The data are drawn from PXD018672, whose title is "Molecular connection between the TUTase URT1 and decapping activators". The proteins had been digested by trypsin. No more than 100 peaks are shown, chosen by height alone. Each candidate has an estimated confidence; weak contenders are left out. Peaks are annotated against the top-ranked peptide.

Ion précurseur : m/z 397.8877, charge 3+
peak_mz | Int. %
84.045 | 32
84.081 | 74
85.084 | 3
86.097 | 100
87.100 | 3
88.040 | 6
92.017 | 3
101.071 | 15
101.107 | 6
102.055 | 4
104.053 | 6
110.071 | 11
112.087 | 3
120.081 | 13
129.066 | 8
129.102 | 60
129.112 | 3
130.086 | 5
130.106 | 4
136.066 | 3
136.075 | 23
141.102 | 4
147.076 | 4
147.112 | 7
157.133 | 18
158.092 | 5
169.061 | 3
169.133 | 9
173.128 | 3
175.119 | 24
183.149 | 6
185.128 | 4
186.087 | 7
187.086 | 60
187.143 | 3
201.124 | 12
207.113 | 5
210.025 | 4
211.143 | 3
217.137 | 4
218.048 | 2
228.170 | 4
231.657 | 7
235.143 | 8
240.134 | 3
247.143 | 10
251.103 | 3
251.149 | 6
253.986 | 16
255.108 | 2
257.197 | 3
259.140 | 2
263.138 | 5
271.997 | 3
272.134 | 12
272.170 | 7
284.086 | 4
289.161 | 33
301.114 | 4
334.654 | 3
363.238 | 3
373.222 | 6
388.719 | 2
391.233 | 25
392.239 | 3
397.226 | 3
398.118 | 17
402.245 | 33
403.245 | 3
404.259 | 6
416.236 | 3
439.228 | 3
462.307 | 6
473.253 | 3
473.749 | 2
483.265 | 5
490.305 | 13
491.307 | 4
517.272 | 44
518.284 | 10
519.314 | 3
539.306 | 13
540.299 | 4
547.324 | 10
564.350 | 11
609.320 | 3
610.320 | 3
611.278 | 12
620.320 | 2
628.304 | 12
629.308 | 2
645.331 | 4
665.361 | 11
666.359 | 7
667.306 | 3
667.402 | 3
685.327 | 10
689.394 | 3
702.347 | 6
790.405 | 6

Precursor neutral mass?
From (m/z − 1.00728) × 3 we get 1190.641 Da.

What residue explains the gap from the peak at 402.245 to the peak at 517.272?
A difference of 115.027 is observed; it matches aspartate (D), residue mass 115.027.

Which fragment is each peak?
m/z 175.119: y1
m/z 289.161: y2
m/z 402.245: y3
m/z 517.272: y4
m/z 259.140: y4^2
m/z 645.331: y5
m/z 702.347: y6
m/z 228.170: b2
m/z 391.233: b3
m/z 490.305: b4
m/z 547.324: b5
m/z 790.405: b7
m/z 158.092: y1-NH3
m/z 272.134: y2-NH3
m/z 628.304: y5-NH3
m/z 685.327: y6-NH3
m/z 211.143: b2-NH3
m/z 373.222: b3-H2O
m/z 101.107: a1
m/z 363.238: a3
m/z 462.307: a4
m/z 301.114: internal GQD
m/z 84.045: imm. Q-NH3
m/z 84.081: imm. K-NH3
m/z 86.097: imm. L/I
m/z 88.040: imm. D
m/z 101.071: imm. Q
m/z 112.087: imm. R-NH3
m/z 129.112: imm. R
m/z 136.075: imm. Y
m/z 85.084: imm. K-NH3 iso1
m/z 87.100: imm. L/I iso1
m/z 392.239: b3 iso1
m/z 403.245: y3 iso1
m/z 491.307: b4 iso1
m/z 629.308: y5-NH3 iso1

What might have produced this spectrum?
KVYVGQDINR
Chance of being right: 85%
Runners-up: KVYVGQDLNR [15%]
The sequence fits with Ile and with Leu.

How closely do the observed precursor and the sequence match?
Compared with the calculated m/z (397.8875), the error amounts to +0.4 ppm.

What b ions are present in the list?
b2, b3, b4, b5 and b7.

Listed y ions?
y1, y2, y3, y4, y5 and y6.